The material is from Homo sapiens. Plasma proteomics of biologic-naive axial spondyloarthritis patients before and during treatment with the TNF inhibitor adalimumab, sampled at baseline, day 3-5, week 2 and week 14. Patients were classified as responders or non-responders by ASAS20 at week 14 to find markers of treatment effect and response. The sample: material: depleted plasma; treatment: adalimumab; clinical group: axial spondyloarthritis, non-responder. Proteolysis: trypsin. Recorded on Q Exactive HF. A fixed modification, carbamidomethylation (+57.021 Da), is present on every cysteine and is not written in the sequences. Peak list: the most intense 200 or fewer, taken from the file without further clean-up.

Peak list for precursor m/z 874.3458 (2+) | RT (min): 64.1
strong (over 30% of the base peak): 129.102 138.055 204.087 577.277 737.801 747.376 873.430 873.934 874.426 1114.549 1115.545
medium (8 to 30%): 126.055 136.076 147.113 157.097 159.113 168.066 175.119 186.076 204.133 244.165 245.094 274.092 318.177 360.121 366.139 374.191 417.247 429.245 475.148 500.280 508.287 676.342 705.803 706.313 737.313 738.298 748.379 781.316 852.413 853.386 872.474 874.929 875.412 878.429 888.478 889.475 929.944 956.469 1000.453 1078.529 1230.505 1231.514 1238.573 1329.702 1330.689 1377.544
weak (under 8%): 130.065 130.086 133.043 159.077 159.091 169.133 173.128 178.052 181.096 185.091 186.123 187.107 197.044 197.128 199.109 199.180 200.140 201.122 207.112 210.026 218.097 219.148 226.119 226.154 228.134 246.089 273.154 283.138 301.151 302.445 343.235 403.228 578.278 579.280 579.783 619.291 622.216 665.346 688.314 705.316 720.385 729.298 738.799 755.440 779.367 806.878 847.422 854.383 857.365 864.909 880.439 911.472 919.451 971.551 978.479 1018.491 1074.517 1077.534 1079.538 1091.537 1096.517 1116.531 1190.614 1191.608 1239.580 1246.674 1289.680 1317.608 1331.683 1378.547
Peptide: ADSPM(ox)DDFFQ(deam)CVNGK [0.99]
Calculated mass: 1746.6865 Da; Mass error: -5.4 ppm; Share of listed intensity explained: 23%; Cleavages seen: 12 of 14; Organism: Homo sapiens; Neutral mass: 1746.677 Da; Order not shown by the fragments: A1-D2
Assignments: y(1)-H2O (129.102), y(1)-NH3 (130.086), Imm-C(cam) (133.043), y(1) (147.113), a(2) (159.077), y(2)-H2O (186.123), y(2)-NH3 (187.107), y(2) (204.133), y(3)-NH3 (301.151), y(3) (318.177), int. PM(ox)D (360.121), y(4) (417.247), int. PM(ox)DD (475.148), y(5) (577.277), y(5)+i (578.278), int. PM(ox)DDF (622.216), y(12)-CH4SO²⁺ (705.803), y(6) (706.313), y(12)²⁺ (737.801), y(12)²⁺+i (738.298), y(12)²⁺+2i (738.799), y(13)²⁺ (781.316), y(7) (853.386), y(7)+i (854.383), y(8) (1000.453), y(10) (1230.505), y(10)+i (1231.514), y(11) (1377.544), y(11)+i (1378.547)